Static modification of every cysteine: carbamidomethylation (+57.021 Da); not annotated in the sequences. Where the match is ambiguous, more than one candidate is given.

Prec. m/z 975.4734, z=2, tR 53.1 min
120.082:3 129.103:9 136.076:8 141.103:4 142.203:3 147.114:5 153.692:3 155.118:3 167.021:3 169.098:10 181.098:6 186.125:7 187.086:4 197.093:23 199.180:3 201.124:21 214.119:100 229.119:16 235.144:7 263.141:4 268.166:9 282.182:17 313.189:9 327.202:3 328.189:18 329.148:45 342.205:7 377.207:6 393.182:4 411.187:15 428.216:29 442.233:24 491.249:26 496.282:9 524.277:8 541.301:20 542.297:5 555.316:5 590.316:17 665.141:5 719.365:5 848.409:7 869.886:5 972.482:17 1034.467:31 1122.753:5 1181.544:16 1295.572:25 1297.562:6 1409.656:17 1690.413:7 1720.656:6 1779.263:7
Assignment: VNVDIIN[Deamidated]FGEEEVNTEK
Confidence: confident
Also possible: none
Mass error: +2.9 ppm
Neutral mass: 1948.932 Da
Residues the ladder does not order: V1-N2, I6-N7, G9-E10, T15-E16
Assignments:
120.082 3 immonium F
129.103 9 y1-H2O
136.076 8 unassigned
141.103 4 unassigned
142.203 3 unassigned
147.114 5 y1
153.692 3 unassigned
155.118 3 unassigned
167.021 3 unassigned
169.098 10 unassigned
181.098 6 unassigned
186.125 7 a2
187.086 4 unassigned
197.093 23 b2-NH3
199.180 3 unassigned
201.124 21 internal-DI-CO
214.119 100 b2
229.119 16 internal-DI
235.144 7 unassigned
263.141 4 unassigned
268.166 9 unassigned
282.182 17 unassigned
313.189 9 b3
327.202 3 unassigned
328.189 18 internal-VDI
329.148 45 internal-NVD
342.205 7 internal-DII
377.207 6 y3
393.182 4 unassigned
411.187 15 b4-NH3
428.216 29 b4
442.233 24 internal-NVDI
491.249 26 y4
496.282 9 unassigned
524.277 8 b5-NH3
541.301 20 b5
542.297 5 unassigned
555.316 5 unassigned
590.316 17 y5
665.141 5 unassigned
719.365 5 y6
848.409 7 y7
869.886 5 unassigned
972.482 17 unassigned
1034.467 31 y9
1122.753 5 unassigned
1181.544 16 y10
1295.572 25 unassigned
1297.562 6 unassigned
1409.656 17 y12
1690.413 7 unassigned
1720.656 6 unassigned
1779.263 7 unassigned

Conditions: This one is from Homo sapiens. The enzyme used for digestion was trypsin. Fragmentation technique: HCD.